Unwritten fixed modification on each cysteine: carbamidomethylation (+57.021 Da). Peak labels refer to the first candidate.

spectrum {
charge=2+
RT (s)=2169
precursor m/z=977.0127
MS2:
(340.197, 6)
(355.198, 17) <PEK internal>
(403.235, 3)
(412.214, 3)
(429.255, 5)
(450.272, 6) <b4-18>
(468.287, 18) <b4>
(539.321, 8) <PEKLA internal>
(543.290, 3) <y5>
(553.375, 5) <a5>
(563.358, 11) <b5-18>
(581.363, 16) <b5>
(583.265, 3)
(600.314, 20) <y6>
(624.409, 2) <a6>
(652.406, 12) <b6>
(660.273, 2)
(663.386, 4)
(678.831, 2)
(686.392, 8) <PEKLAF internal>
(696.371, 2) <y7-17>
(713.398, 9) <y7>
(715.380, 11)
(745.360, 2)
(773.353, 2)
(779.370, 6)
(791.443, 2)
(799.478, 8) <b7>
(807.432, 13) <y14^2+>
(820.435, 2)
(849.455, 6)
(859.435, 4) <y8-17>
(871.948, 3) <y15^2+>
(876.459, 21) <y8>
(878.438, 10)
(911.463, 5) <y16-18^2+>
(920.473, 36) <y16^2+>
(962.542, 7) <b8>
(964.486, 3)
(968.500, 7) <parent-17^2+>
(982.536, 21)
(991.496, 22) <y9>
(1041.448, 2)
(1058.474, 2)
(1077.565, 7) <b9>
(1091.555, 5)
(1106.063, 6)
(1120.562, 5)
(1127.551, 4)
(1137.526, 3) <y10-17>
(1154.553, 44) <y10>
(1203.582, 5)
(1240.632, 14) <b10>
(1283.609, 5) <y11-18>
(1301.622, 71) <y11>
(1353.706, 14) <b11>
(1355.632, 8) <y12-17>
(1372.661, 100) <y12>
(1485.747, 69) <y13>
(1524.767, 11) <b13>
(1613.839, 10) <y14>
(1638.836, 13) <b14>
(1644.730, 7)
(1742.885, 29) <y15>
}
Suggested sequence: IPEKLAFYDYIGNNPAK
Confidence in the match: 99%
Modifications: none; Calculated monoisotopic mass: 1952.0044 Da; Backbone bonds with an ion: 14 of 16; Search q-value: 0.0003; Source protein: Photosystem II CP47 reaction center protein (psbB, P56777); Location: 305-321; Observed mass: 1952.011 Da; Order not fixed by the main ion series: P15-K17

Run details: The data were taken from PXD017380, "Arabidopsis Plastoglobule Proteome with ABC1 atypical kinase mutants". Origin (species): Arabidopsis thaliana. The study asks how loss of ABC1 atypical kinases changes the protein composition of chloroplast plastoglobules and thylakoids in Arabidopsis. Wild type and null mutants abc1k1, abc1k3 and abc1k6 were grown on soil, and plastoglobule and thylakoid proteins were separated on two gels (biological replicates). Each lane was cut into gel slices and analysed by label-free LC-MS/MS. Protease for the digest: trypsin. The spectra were recorded on Q Exactive.